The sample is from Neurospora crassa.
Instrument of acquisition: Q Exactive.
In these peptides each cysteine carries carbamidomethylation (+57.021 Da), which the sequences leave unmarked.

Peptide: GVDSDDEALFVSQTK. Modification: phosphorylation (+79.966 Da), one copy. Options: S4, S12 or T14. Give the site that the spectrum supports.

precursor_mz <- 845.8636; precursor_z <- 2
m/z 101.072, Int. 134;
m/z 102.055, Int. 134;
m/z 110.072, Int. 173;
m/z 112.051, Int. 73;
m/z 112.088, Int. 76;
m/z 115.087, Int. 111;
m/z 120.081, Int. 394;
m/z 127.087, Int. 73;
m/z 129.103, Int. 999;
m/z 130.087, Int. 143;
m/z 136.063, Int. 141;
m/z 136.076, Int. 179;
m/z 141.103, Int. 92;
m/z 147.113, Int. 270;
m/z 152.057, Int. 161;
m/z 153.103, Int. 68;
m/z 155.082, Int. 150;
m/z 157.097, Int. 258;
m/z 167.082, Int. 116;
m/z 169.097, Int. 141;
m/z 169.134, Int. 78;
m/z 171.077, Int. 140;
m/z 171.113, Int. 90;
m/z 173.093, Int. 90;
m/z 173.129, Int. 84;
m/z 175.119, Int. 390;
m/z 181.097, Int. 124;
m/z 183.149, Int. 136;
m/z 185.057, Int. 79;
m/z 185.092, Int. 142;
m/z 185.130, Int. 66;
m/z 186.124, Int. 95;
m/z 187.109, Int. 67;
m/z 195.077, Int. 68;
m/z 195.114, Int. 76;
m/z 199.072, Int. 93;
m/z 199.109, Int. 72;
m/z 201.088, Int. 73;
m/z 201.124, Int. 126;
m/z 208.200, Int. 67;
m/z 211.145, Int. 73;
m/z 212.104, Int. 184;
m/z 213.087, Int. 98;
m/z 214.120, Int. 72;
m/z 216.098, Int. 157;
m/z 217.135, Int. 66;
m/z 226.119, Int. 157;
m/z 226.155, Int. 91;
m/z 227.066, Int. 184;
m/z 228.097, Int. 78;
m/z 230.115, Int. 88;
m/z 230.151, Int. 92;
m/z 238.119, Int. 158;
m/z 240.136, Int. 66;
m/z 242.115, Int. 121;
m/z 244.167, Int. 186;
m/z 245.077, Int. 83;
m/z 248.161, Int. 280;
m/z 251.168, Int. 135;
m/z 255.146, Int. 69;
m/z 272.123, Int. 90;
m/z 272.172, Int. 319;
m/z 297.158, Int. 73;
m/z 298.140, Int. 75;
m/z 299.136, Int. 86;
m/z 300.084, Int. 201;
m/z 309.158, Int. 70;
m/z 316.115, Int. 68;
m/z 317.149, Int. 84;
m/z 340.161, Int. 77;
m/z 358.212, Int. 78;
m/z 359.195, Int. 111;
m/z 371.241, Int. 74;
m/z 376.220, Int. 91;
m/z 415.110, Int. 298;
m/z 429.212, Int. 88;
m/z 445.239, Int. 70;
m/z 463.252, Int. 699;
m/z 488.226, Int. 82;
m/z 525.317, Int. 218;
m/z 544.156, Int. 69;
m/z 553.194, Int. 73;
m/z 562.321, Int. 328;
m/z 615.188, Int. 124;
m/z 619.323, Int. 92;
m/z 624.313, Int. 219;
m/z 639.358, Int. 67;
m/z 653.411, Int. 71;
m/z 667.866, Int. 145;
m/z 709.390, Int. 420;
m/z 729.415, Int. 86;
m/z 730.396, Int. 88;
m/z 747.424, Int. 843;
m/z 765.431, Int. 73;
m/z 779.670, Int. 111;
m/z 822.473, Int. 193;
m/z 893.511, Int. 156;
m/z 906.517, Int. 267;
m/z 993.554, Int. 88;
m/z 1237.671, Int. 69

For y4 at 463.252, y5 at 562.321 and y6 at 709.390, S4 gives a match and placement on S12 gives none. Compatible with y4 at 463.252, y5 at 562.321 and y6 at 709.390: S4. Not compatible: T14. The location is S4: GVDS[Phospho]DDEALFVSQTK.

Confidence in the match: confident
Peak annotations:
  147.113 y1
  248.161 y2
  376.220 y3
  463.252 y4
  562.321 y5
  709.390 y6
  822.473 y7
  893.511 y8
  157.097 b2
  272.123 b3
  130.087 y1-NH3
  230.151 y2-H2O
  358.212 y3-H2O
  359.195 y3-NH3
  445.239 y4-H2O
  129.103 a2
  299.136 SQT-H2O internal
  316.115 DEA internal
  317.149 SQT internal
  101.072 imm. Q
  102.055 imm. E
  120.081 imm. F